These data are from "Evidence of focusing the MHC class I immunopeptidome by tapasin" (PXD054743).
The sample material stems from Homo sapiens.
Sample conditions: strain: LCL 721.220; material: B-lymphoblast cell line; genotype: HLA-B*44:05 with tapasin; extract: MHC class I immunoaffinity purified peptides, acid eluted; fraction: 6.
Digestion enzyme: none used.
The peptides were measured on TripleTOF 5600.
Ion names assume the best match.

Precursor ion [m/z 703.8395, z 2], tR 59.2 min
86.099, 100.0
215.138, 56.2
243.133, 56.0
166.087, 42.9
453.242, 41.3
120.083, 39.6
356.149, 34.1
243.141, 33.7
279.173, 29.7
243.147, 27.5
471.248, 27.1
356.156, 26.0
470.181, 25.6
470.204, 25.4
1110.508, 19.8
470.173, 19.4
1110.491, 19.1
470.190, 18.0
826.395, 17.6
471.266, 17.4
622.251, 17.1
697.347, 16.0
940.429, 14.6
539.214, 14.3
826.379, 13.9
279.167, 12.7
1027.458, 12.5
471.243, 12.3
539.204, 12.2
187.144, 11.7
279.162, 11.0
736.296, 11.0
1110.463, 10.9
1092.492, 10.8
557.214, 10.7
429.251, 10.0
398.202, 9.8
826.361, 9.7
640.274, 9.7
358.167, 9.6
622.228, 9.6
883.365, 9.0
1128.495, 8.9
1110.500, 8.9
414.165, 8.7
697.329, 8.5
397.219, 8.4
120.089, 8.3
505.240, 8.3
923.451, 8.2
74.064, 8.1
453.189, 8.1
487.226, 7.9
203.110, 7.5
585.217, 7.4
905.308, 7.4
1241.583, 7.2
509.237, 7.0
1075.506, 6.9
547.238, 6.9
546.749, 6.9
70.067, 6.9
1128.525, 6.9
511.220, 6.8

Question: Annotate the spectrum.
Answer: y1 = 166.087; y2 = 279.173; b2 = 243.133; b4 = 471.243; b6 = 697.347; b7 = 826.379; b8 = 940.429; b9 = 1027.458; b10 = 1128.495; b11 = 1241.583; b4-H2O = 453.242; b10-H2O = 1110.491; a2 = 215.138; internal-PEEN = 470.190; Imm-P = 70.067; Imm-L/I = 86.099; Imm-F = 120.083

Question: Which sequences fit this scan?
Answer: LELDPEENSTLF
Estimated confidence: very high

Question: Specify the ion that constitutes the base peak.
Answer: It is Imm-L/I at m/z 86.099: the immonium ion of leucine or isoleucine.

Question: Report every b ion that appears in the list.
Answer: b2, b4, b6, b7, b8, b9, b10 and b11.

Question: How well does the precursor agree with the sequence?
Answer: The m/z should be 703.8379 in theory, so the error is +2.2 ppm.